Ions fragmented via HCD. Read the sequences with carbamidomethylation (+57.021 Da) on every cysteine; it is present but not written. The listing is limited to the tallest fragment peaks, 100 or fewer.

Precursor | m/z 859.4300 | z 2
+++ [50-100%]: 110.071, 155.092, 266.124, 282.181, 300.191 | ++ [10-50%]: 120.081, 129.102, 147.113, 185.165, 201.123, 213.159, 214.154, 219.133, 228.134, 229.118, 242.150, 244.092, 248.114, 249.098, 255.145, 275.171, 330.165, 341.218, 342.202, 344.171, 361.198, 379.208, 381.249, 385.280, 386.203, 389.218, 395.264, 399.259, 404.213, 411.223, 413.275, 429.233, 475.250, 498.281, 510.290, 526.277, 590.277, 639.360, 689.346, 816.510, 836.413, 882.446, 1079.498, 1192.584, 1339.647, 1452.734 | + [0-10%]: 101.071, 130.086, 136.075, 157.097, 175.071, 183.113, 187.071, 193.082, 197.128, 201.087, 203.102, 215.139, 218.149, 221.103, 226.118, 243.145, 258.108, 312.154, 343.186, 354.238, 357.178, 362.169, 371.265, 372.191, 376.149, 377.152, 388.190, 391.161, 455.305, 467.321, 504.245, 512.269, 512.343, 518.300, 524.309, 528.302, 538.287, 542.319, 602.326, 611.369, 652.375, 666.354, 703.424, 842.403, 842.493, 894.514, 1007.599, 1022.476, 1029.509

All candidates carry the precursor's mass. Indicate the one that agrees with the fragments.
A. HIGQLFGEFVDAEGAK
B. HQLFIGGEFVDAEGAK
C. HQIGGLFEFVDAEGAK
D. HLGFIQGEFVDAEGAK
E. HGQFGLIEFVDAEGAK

HQLFIGGEFVDAEGAK, listed as B. Matches (b and y ions) = 11 for A, 19 for B, 14 for C, 11 for D and 10 for E.

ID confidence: 0.99
Ion assignments: 101.071: immonium Q, 110.071: immonium H, 120.081: immonium F, 129.102: y1-H2O, 130.086: y1-NH3, 147.113: y1, 187.071: internal GE, 201.087: internal AE, 201.123: y2-NH3, 214.154: internal QL-CO, 218.149: y2, 228.134: internal IGG, 242.150: internal QL, 244.092: internal GGE, 248.114: b2-H2O, 249.098: b2-NH3, 258.108: internal AEG, 266.124: b2, 275.171: y3, 357.178: internal IGGE, 361.198: b3-H2O, 362.169: internal FVD, 379.208: b3, 386.203: y4-H2O, 389.218: internal QLF, 391.161: internal GGEF, 404.213: y4, 475.250: y5, 498.281: a4, 526.277: b4, 590.277: y6, 611.369: a5, 639.360: b5, 689.346: y7, 836.413: y8, 882.446: b8, 1022.476: y10, 1029.509: b9, 1079.498: y11, 1192.584: y12, 1339.647: y13, 1452.734: y14